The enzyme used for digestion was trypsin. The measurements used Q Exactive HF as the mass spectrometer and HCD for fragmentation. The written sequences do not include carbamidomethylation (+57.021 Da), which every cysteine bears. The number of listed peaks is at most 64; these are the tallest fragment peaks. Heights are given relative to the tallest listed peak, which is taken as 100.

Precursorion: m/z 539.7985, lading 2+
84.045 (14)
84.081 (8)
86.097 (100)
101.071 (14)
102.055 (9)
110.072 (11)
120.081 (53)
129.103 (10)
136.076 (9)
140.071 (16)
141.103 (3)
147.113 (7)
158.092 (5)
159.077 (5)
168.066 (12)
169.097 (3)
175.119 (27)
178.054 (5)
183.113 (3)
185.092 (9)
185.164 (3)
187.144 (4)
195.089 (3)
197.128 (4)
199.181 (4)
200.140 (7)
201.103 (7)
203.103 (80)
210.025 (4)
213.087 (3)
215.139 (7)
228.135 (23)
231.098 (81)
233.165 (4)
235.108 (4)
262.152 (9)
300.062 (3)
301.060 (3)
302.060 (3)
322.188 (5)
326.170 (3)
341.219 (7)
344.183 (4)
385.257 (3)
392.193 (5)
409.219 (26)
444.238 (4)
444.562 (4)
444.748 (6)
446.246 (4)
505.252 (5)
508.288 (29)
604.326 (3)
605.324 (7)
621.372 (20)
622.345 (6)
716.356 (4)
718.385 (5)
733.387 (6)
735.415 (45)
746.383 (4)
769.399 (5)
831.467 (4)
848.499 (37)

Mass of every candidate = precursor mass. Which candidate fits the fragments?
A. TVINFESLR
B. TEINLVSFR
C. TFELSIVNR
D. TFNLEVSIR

Option B. Count the b and y ions that match: 1 for A, 9 for B, 1 for C and 1 for D.

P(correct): 99%
Peak labels:
175.119,y1
322.188,y2
409.219,y3
508.288,y4
621.372,y5
735.415,y6
848.499,y7
231.098,b2
344.183,b3
158.092,y1-NH3
392.193,y3-NH3
718.385,y6-NH3
831.467,y7-NH3
213.087,b2-H2O
326.170,b3-H2O
203.103,a2
200.140,int(IN-CO)
228.135,int(IN)
235.108,int(SF)
341.219,int(INL)
84.045,Imm-E-H2O
86.097,Imm-L/I
102.055,Imm-E
120.081,Imm-F